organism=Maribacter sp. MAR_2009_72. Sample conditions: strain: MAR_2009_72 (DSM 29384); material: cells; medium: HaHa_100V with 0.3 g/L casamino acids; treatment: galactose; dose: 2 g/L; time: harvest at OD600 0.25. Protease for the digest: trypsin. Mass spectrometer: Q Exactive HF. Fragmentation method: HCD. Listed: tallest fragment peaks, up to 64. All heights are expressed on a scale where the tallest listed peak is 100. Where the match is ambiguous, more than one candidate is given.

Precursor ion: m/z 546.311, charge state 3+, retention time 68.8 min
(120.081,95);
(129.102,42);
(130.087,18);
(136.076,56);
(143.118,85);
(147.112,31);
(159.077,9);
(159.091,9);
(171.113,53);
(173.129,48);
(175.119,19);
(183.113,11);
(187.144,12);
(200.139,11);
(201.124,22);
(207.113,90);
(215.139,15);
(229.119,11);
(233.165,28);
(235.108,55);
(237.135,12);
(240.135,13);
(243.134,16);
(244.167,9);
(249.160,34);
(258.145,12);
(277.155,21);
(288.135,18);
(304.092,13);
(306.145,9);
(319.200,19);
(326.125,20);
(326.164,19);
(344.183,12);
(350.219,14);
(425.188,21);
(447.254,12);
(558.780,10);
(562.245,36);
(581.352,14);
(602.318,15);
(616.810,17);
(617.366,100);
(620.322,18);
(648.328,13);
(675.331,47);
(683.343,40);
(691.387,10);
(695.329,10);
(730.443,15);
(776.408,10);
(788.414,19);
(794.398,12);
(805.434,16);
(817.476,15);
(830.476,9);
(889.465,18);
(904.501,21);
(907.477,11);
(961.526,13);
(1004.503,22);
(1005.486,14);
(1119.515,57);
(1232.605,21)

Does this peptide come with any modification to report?
None.

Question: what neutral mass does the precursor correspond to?
With 1.00728 as the proton mass, (m/z − 1.00728) × 3 = 1635.911 Da.

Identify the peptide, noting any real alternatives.
- YILETISSIGLQTAK | 99%

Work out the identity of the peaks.
129.102 (y1-H2O+), 130.087 (y1-NH3+), 136.076 (immonium Y), 147.112 (y1+), 200.139 (y2-H2O+), 201.124 (y2-NH3+), 240.135 (int(SIG-H2O)), 249.160 (a2+), 258.145 (int(SIG)), 277.155 (b2+), 319.200 (y3+), 344.183 (int(LET)), 447.254 (y4+), 602.318 (b5-H2O+), 617.366 (y6+), 620.322 (b5+), 730.443 (y7+), 817.476 (y8+), 889.465 (b8-H2O+), 904.501 (y9+), 907.477 (b8+)

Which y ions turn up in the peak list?
y1, y3, y4, y6, y7, y8 and y9.

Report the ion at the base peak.
The annotation at m/z 617.366 is y6+, which stands for the last 6 residues (GLQTAK), charge 1+.

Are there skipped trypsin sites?
Missed cleavages: none.

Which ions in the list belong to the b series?
b2, b5 and b8.